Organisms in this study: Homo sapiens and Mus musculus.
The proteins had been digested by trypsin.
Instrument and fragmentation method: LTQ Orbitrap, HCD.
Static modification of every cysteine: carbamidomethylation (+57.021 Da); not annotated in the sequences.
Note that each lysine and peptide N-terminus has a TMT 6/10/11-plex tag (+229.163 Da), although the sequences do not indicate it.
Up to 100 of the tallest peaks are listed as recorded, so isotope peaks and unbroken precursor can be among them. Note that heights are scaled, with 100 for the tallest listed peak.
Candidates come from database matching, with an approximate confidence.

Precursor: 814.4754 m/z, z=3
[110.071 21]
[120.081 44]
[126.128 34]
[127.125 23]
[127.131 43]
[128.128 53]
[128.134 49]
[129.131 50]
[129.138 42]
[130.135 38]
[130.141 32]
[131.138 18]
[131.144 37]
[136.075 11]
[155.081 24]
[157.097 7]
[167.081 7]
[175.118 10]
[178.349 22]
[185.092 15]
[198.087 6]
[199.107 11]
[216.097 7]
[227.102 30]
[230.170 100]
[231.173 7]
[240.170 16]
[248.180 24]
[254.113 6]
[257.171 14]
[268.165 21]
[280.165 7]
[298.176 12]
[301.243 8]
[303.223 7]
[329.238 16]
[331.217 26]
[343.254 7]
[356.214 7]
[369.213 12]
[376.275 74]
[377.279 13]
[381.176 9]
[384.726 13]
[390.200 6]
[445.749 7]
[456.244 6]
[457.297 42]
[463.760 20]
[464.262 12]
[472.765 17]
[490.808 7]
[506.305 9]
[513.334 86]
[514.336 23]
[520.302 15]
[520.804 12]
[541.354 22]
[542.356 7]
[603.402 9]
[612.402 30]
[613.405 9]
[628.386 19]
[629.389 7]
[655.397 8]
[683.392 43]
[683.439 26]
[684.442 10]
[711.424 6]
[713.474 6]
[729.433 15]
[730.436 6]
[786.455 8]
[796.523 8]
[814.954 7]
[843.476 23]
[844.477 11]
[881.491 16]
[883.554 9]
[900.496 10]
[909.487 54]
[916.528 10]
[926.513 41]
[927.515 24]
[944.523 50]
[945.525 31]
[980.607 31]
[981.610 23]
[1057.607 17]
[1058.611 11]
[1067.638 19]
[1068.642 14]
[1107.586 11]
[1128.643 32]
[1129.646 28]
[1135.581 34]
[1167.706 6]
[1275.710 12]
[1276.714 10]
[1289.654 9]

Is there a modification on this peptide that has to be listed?
No modification to report.

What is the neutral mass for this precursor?
It is 2440.404 Da, since (m/z − 1.00728) × 3 gives that value.

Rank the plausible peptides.
1. TPLSTGGTLAFVSPSLAVHK	99%

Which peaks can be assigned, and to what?
376.275 -> y1, 513.334 -> y2, 257.171 -> y2^2, 612.402 -> y3, 683.439 -> y4, 796.523 -> y5, 883.554 -> y6, 980.607 -> y7, 490.808 -> y7^2, 1067.638 -> y8, 331.217 -> b1, 541.354 -> b3, 628.386 -> b4, 729.433 -> b5, 786.455 -> b6, 843.476 -> b7, 944.523 -> b8, 1057.607 -> b9, 1128.643 -> b10, 1275.710 -> b11, 711.424 -> b5-18, 926.513 -> b8-18, 303.223 -> a1, 916.528 -> a8, 157.097 -> int SP-28, 167.081 -> int SP-18, 185.092 -> int SP, 198.087 -> int TGG-18, 216.097 -> int TGG, 280.165 -> int PLS-18, 298.176 -> int PLS, 369.213 -> int PSLA, 456.244 -> int PLSTG, 110.071 -> immonium H, 120.081 -> immonium F, 230.170 -> intact tag, 126.128 -> reporter ion, 127.125 -> reporter ion, 127.131 -> reporter ion, 128.128 -> reporter ion, 128.134 -> reporter ion, 129.131 -> reporter ion, 129.138 -> reporter ion, 130.135 -> reporter ion, 130.141 -> reporter ion, 131.138 -> reporter ion, 131.144 -> reporter ion, 231.173 -> intact tag M+1, 377.279 -> y1 M+1, 514.336 -> y2 M+1, 542.356 -> b3 M+1, 613.405 -> y3 M+1, 629.389 -> b4 M+1, 684.442 -> y4 M+1, 730.436 -> b5 M+1, 844.477 -> b7 M+1, 927.515 -> b8-18 M+1, 945.525 -> b8 M+1, 981.610 -> y7 M+1, 1058.611 -> b9 M+1, 1068.642 -> y8 M+1, 1129.646 -> b10 M+1, 1276.714 -> b11 M+1

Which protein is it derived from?
Transcriptional repressor p66-alpha (GATAD2A, Q86YP4, Homo sapiens), residues 586 to 605 (shared; other genes: 1).